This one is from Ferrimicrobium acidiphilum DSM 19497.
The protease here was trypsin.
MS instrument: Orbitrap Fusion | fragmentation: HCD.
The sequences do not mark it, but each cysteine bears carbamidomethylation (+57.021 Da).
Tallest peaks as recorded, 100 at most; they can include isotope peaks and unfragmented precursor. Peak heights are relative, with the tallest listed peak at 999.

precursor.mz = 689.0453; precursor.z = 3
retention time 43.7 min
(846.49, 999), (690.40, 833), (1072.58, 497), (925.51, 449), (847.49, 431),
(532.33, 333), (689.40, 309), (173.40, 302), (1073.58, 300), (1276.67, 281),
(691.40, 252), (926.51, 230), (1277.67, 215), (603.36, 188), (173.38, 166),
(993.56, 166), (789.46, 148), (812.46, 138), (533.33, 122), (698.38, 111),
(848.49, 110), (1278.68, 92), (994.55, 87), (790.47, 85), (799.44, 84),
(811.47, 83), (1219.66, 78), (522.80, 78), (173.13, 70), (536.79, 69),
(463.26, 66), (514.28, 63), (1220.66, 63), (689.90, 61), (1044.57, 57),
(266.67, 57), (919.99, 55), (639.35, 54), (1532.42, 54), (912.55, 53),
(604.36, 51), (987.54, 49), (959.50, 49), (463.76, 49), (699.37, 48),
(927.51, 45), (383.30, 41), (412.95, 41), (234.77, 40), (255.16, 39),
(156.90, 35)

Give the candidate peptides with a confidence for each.
LIDRAEINFFGVSAPFLR
Est. probability: 0.99
Close rivals: nothing close

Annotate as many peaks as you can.
532.33 -> y4 | 266.67 -> y4^2 | 603.36 -> y5 | 789.46 -> y7 | 846.49 -> y8 | 993.56 -> y9 | 919.99 -> y16^2 | 698.38 -> b6 | 811.47 -> b7 | 925.51 -> b8 | 463.26 -> b8^2 | 1072.58 -> b9 | 536.79 -> b9^2 | 1219.66 -> b10 | 1276.67 -> b11 | 463.76 -> b8^2 iso1 | 533.33 -> y4 iso1 | 604.36 -> y5 iso1 | 790.47 -> y7 iso1 | 847.49 -> y8 iso1 | 848.49 -> y8 iso2 | 926.51 -> b8 iso1 | 927.51 -> b8 iso2 | 994.55 -> y9 iso1 | 1073.58 -> b9 iso1 | 1220.66 -> b10 iso1 | 1277.67 -> b11 iso1 | 1278.68 -> b11 iso2

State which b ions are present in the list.
b6, b7, b8, b9, b10 and b11.

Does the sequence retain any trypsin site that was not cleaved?
Count: 1. Location: after R4.